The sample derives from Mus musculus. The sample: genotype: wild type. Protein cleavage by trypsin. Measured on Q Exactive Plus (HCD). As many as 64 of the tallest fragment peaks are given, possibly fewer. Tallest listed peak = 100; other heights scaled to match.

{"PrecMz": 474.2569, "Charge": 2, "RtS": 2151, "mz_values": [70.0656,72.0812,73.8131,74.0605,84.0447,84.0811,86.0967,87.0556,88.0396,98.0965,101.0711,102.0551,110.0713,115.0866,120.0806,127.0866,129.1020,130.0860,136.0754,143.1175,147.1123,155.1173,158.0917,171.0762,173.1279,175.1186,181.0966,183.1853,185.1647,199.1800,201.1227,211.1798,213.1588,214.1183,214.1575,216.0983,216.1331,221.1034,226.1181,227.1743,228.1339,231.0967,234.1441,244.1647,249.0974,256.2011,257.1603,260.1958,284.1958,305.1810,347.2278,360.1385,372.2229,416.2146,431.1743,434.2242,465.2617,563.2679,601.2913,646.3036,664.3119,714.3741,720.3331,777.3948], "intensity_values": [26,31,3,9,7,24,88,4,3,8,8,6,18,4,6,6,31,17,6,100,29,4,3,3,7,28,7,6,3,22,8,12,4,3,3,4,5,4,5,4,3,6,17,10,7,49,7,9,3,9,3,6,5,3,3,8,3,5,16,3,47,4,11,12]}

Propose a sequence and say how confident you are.
[Carbamidomethyl]-LITEEASK
ID confidence: 0.85
Other contenders: something else (confidence 0.15)

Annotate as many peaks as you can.
74.0605 Imm-T, 84.0447 Imm-E-18, 84.0811 Imm-K-17, 86.0967 Imm-L/I, 102.0551 Imm-E, 129.1020 y1-18, 130.0860 y1-17, 143.1175 a1, 147.1123 y1, 216.1331 y2-18, 231.0967 internal-TE, 234.1441 y2, 256.2011 a2, 284.1958 b2, 305.1810 y3, 360.1385 internal-TEE, 416.2146 y4-18, 431.1743 internal-TEEA, 434.2242 y4, 563.2679 y5, 646.3036 y6-18, 664.3119 y6, 777.3948 y7

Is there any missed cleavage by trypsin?
No.

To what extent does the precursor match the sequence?
The mass error is +2.2 ppm, as the calculated m/z is 474.2558.

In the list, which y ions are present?
y1, y2, y3, y4, y5, y6 and y7.

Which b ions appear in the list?
b2.